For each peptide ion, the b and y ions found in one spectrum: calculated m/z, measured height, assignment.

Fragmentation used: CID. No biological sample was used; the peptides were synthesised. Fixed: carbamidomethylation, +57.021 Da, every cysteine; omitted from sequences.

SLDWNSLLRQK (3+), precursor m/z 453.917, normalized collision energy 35
147.113 0.008 <y1>
201.123 1.000 <b2>
216.140 0.003 <y3^2+>
272.682 0.010 <y4^2+>
275.171 0.006 <y2>
316.150 0.203 <b3>
329.224 0.012 <y5^2+>
372.740 0.255 <y6^2+>
429.761 0.225 <y7^2+>
431.272 0.032 <y3>
522.801 0.802 <y8^2+>
543.291 0.004 <b9^2+>
544.357 0.031 <y4>
607.320 0.019 <b10^2+>
616.273 0.014 <b5>
636.857 0.274 <y10^2+>
657.441 0.006 <y5>
703.305 0.013 <b6>
744.473 0.004 <y6>
816.389 0.002 <b7>
858.516 0.003 <y7>

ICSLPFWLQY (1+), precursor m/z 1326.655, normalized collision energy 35
423.224 0.006 <y3>
474.238 0.008 <b4>
609.303 0.043 <y4>
718.359 0.042 <b6>
756.372 0.011 <y5>
853.424 1.000 <y6>
904.439 0.165 <b7>
966.508 0.089 <y7>
1017.523 0.197 <b8>
1053.540 0.043 <y8>
1145.581 0.358 <b9>
1213.571 0.016 <y9>

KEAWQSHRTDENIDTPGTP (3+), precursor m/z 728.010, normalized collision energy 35
217.118 0.002 <y2>
258.134 0.004 <b4^2+>
258.145 0.004 <b2>
274.140 0.003 <y3>
322.164 0.001 <b5^2+>
329.182 0.005 <b3>
371.193 0.039 <y4>
434.209 0.002 <b7^2+>
472.240 0.016 <y5>
512.260 0.008 <b8^2+>
515.261 0.004 <b4>
562.783 0.004 <b9^2+>
587.267 0.007 <y6>
620.297 0.044 <b10^2+>
643.320 0.008 <b5>
658.310 0.009 <y12^2+>
700.351 0.023 <y7>
726.839 0.001 <y13^2+>
730.352 0.001 <b6>
741.840 0.013 <b12^2+>
770.355 0.003 <y14^2+>
798.382 0.054 <b13^2+>
814.394 0.003 <y8>
834.385 0.007 <y15^2+>
855.895 0.097 <b14^2+>
867.411 0.005 <b7>
906.419 0.729 <b15^2+>
927.424 0.008 <y16^2+>
943.437 0.005 <y9>
954.945 0.033 <b16^2+>
962.943 0.005 <y17^2+>
983.456 0.100 <b17^2+>
1023.512 0.003 <b8>
1027.464 0.012 <y18^2+>
1033.980 1.000 <b18^2+>
1058.464 0.002 <y10>
1124.560 0.001 <b9>
1159.511 0.002 <y11>
1239.587 0.003 <b10>
1368.629 0.001 <b11>
1595.756 0.001 <b13>
1710.783 0.001 <b14>
1811.831 0.001 <b15>

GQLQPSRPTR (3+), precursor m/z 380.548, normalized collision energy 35
175.119 0.001 <y1>
186.087 0.146 <b2>
187.113 0.010 <y3^2+>
265.164 0.006 <y4^2+>
276.167 0.001 <y2>
299.171 0.058 <b3>
308.680 0.002 <y5^2+>
357.206 0.239 <y6^2+>
373.219 0.005 <y3>
421.236 0.192 <y7^2+>
427.230 0.019 <b4>
432.738 0.001 <b8^2+>
477.778 1.000 <y8^2+>
483.262 0.001 <b9^2+>
611.315 0.001 <b6>
713.405 0.001 <y6>
864.469 0.001 <b8>

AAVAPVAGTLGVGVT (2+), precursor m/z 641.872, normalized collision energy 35
219.134 0.040 <y2>
242.150 0.227 <b3>
276.155 0.076 <y3>
313.187 0.360 <b4>
375.224 0.037 <y4>
410.240 0.038 <b5>
432.245 0.162 <y5>
509.308 0.691 <b6>
545.329 0.173 <y6>
580.345 0.509 <b7>
646.377 0.011 <y7>
703.398 0.393 <y8>
738.414 0.138 <b9>
774.436 1.000 <y9>
851.499 0.437 <b10>
873.504 0.033 <y10>
908.520 0.085 <b11>
970.557 0.679 <y11>
1007.588 0.525 <b12>
1041.594 0.393 <y12>
1064.610 0.451 <b13>
1140.662 0.006 <y13>
1163.678 0.219 <b14>